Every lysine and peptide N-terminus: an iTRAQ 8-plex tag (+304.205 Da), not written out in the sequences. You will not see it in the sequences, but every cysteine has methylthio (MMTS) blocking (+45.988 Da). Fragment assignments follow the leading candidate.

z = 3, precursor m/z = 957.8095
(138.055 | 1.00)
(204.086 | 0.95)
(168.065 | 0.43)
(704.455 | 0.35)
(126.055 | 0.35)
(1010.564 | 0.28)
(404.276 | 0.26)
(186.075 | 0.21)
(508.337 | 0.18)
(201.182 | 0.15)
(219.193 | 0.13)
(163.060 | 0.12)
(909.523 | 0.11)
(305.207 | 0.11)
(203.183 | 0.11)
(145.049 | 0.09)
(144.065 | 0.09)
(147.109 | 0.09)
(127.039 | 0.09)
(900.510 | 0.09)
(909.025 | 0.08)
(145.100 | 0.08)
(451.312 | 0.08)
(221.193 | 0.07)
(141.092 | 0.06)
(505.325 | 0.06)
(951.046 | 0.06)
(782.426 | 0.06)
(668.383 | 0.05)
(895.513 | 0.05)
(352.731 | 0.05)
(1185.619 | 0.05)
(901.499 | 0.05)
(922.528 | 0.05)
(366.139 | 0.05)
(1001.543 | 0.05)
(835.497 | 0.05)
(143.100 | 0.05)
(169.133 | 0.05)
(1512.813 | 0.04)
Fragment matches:
451.31 → y1 +K
508.34 → y2 +G
704.46 → y4 +PV
352.73 → y4++
835.50 → y5 +M
922.53 → y6 +S
404.28 → b1 +V
505.33 → b2 +T
668.38 → b3 +Y
782.43 → b4 +N
895.51 → b5 +L
138.06 → ox HexNAc fragment
144.07 → ox HexNAc fragment
168.07 → ox HexNAc-2H2O
186.08 → ox HexNAc-H2O
204.09 → ox HexNAc
366.14 → ox HexHexNAc
909.03 → Y0++
1010.56 → Y1++
305.21 → intact tag
909.52 → Y0++ isotope
Top candidate: VTYN(+1054.37)LSMPVGK
Confidence: probable
Modifications: an N-glycan of composition HexNAc2Hex4 on N4; Precursor mass error: -0.4 ppm

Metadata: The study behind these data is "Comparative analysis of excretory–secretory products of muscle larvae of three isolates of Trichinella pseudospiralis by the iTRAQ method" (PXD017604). Organism: Trichinella pseudospiralis. Excretory-secretory products of muscle larvae from three geographic isolates of Trichinella pseudospiralis (Russia, USA, Australia) were compared by iTRAQ-based quantitative proteomics. Each isolate was labelled with two iTRAQ channels, and all six were pooled, so every run holds all isolates. The sample: material: excretory-secretory products of muscle larvae; time: muscle larva stage; isolates mixed: USA, Australia, Russia (2 channels each). The proteins had been digested by trypsin. Mass spectrometer used: Q Exactive.